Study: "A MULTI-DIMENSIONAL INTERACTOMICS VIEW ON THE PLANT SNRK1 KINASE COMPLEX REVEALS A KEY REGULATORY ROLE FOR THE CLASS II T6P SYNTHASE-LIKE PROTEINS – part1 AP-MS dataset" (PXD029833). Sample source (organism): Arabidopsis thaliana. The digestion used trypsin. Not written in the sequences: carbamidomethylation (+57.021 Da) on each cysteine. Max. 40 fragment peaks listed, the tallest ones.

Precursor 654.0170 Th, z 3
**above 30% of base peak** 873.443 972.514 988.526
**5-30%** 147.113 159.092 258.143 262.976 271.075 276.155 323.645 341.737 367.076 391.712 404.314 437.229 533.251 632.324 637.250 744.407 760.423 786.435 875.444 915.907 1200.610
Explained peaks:
mz,ion
147.113,y1
276.155,y2
533.251,y4
632.324,y5
760.423,y6
875.444,y7
988.526,y8
744.407,b6
873.443,b7
437.229,b7 2+
972.514,b8
1200.610,b10
258.143,y2-H2O
Match: YLRVPDEVIDKVQEEK
ID confidence: 99%
Mods: none | Molecular formula: C87H142N22O29 | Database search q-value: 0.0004 | Protein match: Sm-like protein LSM4 (LSM4, F4K4E3) | Position in protein: 68-83 | Neutral mass: 1959.029 Da | Order not shown by the fragments: Y1-D6, Q13-E14